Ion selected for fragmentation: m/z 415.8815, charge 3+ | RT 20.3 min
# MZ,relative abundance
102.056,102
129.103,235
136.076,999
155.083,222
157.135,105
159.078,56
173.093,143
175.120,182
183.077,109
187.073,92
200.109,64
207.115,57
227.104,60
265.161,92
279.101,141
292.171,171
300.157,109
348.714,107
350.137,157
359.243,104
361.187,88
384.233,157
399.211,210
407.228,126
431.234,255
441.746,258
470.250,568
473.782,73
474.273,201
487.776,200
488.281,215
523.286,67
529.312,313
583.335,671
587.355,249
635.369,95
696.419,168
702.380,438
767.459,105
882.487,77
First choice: EAYDALLAHSR (0.99)
Modified residues: none | Formula: C54H84N16O18 | Calculated mass: 1244.6149 Da | Mass error: +6.2 ppm | Share of listed intensity explained: 59% | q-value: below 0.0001 | Order not fixed by the main ion series: E1-Y3, H9-S10
Fragment assignments:
- 102.06: a1
- 136.08: Y immonium
- 159.08: int. DA-CO
- 173.09: a2
- 175.12: y1
- 183.08: b2-H2O
- 187.07: int. DA
- 200.11: y3(2+)
- 279.10: int. YD
- 292.17: y5(2+)
- 300.16: int. DAL
- 348.71: y6(2+)
- 350.14: int. AYD
- 384.23: y7(2+)
- 399.21: y3
- 441.75: y8(2+)
- 470.25: y4
- 583.34: y5
- 696.42: y6
- 767.46: y7
- 882.49: y8

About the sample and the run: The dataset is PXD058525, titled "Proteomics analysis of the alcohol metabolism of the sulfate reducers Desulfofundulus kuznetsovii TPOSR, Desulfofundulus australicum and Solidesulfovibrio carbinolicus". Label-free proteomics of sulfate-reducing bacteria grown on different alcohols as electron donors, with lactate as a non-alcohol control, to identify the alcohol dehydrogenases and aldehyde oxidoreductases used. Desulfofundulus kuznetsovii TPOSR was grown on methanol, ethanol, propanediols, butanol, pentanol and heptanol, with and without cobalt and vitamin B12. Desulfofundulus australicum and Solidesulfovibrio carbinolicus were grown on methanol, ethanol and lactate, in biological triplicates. Experimental condition: material: cells; genotype: wild type; treatment: electron donor: ethanol; dose: 20 mM; medium: sulfate basal medium with cobalt and vitamin B12; time: mid-exponential phase. The peptides result from digestion with trypsin. How were the spectra acquired? On Orbitrap Exploris 480, using HCD.